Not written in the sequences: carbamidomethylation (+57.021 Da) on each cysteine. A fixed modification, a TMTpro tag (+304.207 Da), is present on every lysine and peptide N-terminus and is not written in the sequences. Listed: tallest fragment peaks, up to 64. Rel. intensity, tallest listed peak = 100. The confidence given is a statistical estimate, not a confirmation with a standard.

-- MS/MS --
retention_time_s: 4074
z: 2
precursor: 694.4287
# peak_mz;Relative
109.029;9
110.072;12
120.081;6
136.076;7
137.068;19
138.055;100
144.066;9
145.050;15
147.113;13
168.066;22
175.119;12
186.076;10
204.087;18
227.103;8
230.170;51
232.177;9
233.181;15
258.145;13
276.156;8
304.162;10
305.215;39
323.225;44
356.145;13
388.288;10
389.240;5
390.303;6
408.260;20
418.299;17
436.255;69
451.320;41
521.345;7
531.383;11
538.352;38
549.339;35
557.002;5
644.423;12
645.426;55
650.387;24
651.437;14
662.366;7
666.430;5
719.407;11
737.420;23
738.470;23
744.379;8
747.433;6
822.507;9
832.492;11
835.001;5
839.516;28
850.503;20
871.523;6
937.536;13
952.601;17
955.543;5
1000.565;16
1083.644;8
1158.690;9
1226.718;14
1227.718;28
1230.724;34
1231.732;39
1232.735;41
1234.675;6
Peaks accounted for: {"451.320": "y1", "538.352": "y2", "651.437": "y3", "738.470": "y4", "839.516": "y5", "952.601": "y6", "436.255": "b1", "549.339": "b2", "650.387": "b3", "737.420": "b4", "850.503": "b5", "937.536": "b6", "719.407": "b4-H2O", "832.492": "b5-H2O", "408.260": "a1", "521.345": "a2", "822.507": "a5", "305.215": "cleaved tag"}
Matches:
1) MITSLSK (near certain, 99%)
PTMs: only the fixed ones
Precursor error: +1.9 ppm
Bonds covered: 6 of 6
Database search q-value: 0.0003
Neutral mass: 1386.843 Da
Order taken from the database: none

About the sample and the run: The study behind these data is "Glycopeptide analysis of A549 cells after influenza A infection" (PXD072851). Sample conditions: organism: Homo sapiens; influenza A virus; strain: A549; material: cells; fraction: F14. Enzyme used for proteolysis: trypsin. Precursors were fragmented using HCD.